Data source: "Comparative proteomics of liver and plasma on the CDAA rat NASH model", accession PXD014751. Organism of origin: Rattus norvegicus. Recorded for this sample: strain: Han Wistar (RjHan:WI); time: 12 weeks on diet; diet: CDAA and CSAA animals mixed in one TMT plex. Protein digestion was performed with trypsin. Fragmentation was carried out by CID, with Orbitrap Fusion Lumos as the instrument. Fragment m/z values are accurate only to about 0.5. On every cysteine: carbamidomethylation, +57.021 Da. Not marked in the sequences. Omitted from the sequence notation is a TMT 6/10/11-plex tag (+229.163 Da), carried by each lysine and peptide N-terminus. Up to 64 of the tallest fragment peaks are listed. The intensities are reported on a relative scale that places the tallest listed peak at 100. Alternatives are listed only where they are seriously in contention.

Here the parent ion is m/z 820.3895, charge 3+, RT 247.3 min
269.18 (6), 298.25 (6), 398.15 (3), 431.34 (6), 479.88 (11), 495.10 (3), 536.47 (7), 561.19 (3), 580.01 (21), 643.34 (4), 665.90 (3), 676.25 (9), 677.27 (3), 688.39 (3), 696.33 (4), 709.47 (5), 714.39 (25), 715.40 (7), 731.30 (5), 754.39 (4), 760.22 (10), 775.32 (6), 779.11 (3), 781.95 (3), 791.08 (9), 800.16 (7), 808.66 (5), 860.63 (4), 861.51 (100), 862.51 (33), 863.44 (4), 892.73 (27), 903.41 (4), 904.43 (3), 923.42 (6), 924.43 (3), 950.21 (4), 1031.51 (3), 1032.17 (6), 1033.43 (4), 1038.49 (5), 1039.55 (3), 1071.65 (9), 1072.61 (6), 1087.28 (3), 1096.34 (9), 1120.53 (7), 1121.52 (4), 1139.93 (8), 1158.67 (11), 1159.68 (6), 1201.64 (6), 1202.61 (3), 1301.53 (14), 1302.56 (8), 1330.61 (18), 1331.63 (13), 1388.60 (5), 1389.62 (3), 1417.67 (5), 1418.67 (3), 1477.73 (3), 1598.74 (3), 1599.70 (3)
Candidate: GQDLAFPLSPDWQVDYESY
Certainty: almost certain
Close rivals: nothing close
Modifications: only the fixed ones; Calculated monoisotopic mass: 2458.1532 Da; Mass error: -2.6 ppm; Intensity explained: 69%; Neutral mass: 2458.147 Da; Termini: one end was not made by the enzyme; Order not fixed by the main ion series: G1-L4, P10-W12
Marked peaks: 269.18 is y2, 398.15 is y3, 479.88 is b7^2, 561.19 is y4, 580.01 is b9^2, 643.34 is b4, 676.25 is y5, 677.27 is y5+i, 696.33 is b5-18, 714.39 is b5, 715.40 is b5+i, 775.32 is y6, 779.11 is b12^2, 791.08 is y13-18^2, 861.51 is b6, 862.51 is b6+i, 892.73 is b14^2, 903.41 is y7, 904.43 is y7+i, 950.21 is b15^2, 1031.51 is b16^2, 1071.65 is b8, 1072.61 is b8+i, 1096.34 is b17^2, 1139.93 is b18^2, 1158.67 is b9, 1159.68 is b9+i, 1301.53 is y10, 1302.56 is y10+i, 1388.60 is y11, 1389.62 is y11+i, 1598.74 is y13, 1599.70 is y13+i